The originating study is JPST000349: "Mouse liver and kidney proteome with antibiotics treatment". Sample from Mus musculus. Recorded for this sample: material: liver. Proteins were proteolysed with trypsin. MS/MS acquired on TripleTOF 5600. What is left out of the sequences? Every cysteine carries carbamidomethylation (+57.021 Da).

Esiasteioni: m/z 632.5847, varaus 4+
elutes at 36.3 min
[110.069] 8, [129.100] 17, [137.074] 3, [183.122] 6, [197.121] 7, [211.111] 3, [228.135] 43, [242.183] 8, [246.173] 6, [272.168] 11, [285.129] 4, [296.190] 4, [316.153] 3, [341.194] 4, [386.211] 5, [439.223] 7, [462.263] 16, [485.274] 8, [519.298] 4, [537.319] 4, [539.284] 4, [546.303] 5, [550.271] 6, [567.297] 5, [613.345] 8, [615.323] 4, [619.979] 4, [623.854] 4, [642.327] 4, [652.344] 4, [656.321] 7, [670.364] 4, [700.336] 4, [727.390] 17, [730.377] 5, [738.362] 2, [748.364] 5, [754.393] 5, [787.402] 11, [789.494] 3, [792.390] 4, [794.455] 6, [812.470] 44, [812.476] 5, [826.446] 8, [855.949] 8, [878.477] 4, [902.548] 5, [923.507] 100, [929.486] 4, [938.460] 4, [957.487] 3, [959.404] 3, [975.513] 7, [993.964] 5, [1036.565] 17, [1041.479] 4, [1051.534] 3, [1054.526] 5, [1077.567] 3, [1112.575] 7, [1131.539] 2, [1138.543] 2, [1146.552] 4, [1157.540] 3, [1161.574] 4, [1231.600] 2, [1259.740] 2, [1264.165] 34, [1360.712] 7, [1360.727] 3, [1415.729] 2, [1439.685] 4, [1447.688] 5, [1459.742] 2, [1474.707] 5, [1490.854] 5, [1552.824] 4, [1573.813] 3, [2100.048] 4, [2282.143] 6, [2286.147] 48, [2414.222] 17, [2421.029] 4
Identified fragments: 110.07 Imm-H, 129.10 y1-H2O+, 242.18 b2+, 619.98 y15+++, 670.36 b6+, 730.38 y12++, 787.40 y13++, 794.46 y7-H2O+, 812.47 y7+, 855.95 y14++, 929.49 y15++, 975.51 y8+, 1051.53 b9-NH3+, 1112.58 y9+, 1360.71 y11+, 1415.73 b12+, 1459.74 y12+, 1573.81 y13+, 2100.05 y17+, 2282.14 b19+, 2286.15 y19+, 2414.22 y20+
Best candidate: IKGEIEFHNVTFHYPSRPEVK (firm, 99%)
Modified residues: none
Precursor error: +3.1 ppm
Taxon: Mus musculus
Neutral mass: 2526.310 Da